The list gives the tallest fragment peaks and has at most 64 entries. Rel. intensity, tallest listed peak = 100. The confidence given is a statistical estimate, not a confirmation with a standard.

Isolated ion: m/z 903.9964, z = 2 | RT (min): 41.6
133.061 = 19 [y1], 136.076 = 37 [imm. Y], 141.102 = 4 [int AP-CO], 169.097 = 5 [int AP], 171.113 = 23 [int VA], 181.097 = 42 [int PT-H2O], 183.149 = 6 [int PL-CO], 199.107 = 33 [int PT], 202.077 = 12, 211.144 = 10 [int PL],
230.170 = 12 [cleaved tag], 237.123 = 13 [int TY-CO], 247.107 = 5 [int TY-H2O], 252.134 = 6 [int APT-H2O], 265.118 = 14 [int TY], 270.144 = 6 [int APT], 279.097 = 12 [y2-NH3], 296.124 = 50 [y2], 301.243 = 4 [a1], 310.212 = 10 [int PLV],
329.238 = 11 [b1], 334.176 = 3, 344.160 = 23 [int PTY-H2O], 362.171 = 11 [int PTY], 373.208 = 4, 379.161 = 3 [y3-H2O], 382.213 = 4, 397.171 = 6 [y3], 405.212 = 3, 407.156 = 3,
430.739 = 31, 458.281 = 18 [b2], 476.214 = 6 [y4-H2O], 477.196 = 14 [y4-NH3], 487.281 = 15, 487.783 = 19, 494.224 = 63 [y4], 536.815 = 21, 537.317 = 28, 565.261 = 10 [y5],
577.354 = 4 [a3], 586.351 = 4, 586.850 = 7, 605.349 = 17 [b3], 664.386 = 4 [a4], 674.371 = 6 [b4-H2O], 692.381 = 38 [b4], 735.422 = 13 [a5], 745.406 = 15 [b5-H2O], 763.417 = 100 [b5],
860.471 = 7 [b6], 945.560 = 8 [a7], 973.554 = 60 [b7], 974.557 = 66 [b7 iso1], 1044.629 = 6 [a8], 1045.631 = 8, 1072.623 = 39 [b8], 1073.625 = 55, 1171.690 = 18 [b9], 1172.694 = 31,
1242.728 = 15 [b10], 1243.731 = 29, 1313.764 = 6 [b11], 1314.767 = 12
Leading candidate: [TMT6plex]-VEFSAPLVVAAPTYN, probability 99%
Formula: C82[13C]4H132N17[15N]O24
Theoretical neutral mass: 1805.9766 Da
Error: +0.9 ppm
Protein: Aconitate hydratase (AOB46_09480, A0A0N1KS13)
Residues: 780-794
Precursor neutral mass: 1805.978 Da
Cleavage: one end was not made by the enzyme
Stretches of unproven order: none

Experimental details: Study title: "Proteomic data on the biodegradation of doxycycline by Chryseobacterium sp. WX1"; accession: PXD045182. The sample comes from Chryseobacterium sp. P567. Cells lysed in 8 M urea/1% SDS with sonication, BCA quantified, reduced, alkylated, digested; peptides TMT-labelled, pooled, fractionated by high-pH C18 UPLC; fractions analysed on Orbitrap Exploris 480. Sample conditions: strain: WX1; material: cells; time: 24 h; medium: doxycycline degradation medium. Proteolytic enzyme: trypsin. Setup: Orbitrap Exploris 480, HCD.